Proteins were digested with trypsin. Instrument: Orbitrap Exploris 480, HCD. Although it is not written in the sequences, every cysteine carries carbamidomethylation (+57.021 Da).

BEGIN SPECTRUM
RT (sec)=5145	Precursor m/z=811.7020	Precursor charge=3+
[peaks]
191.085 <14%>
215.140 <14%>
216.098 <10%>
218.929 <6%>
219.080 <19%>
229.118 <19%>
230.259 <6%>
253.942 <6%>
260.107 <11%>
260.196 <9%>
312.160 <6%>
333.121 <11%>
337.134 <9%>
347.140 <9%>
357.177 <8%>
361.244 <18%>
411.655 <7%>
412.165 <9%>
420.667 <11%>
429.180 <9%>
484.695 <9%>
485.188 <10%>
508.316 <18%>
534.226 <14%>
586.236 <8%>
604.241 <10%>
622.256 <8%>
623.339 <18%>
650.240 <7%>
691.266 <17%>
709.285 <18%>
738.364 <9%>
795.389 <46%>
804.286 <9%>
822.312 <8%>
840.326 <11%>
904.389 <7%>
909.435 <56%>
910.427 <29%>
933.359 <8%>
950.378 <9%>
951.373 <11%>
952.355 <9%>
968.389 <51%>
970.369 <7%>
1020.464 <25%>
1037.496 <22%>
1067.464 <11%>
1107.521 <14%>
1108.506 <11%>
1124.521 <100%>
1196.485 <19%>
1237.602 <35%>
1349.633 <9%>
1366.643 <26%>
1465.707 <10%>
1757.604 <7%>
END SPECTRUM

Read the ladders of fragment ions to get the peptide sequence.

From precursor m/z 811.7020 and charge 3+, the neutral mass comes to 2432.084 Da.

y ions: C-terminus first, starting mass water plus a proton (19.018):
y2 260.196: +241.178 = perhaps K + L/I (order unknown)
y3 361.244: +101.048 = T
y4 508.316: +147.072 = F
y5 623.339: +115.023 = D
y6 738.364: +115.025 = D
y7 795.389: +57.025 = G
y8 909.435: +114.046 = N
y9 1037.496: +128.061 = Q
y10 1124.521: +87.025 = S
y11 1237.602: +113.081 = L/I
y12 1366.643: +129.041 = E
y13 1465.707: +99.064 = V
End of the y ladder to MH+: 967.38 = a gap of unknown composition

b series from the N-terminal end, starting value H+ (1.007):
b2 219.080: +218.073 = perhaps A + M(+15.99), or M + S (order unknown)
b3 333.121: +114.041 = N
b? 622.256: +289.135 = a gap of unknown composition
b? 709.285: +87.029 = S
b? 840.326: +131.041 = M
b? 968.389: +128.063 = Q
b? 1067.464: +99.075 = V

What the steps support is <218.073>N<289.135>SMQVELSQNGDDFT<241.178>; they leave the rest open. L is written for L/I.

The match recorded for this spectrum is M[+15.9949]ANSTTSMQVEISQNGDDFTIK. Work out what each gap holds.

218.073 = M[+15.9949]A (calculated 218.073)
289.135 = STT (calculated 289.127)
241.178 = IK (calculated 241.179)
Peptide mass: 2432.084 Da (calculated).

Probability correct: 0.99
Ion assignments: 260.20 y2, 361.24 y3, 508.32 y4, 623.34 y5, 738.36 y6, 795.39 y7, 909.44 y8, 1037.50 y9, 1124.52 y10, 1237.60 y11, 1366.64 y12, 1465.71 y13, 219.08 b2, 333.12 b3, 622.26 b6, 709.29 b7, 840.33 b8, 968.39 b9, 1067.46 b10, 1196.49 b11, 1020.46 y9-NH3, 1349.63 y12-NH3, 604.24 b6-H2O, 691.27 b7-H2O, 822.31 b8-H2O, 904.39 b9-CH4SO, 950.38 b9-H2O, 951.37 b9-NH3, 191.09 a2, 215.14 int(TI), 216.10 int(SQ), 229.12 int(VE), 260.11 int(MQ), 347.14 int(SMQ), 357.18 int(QVE)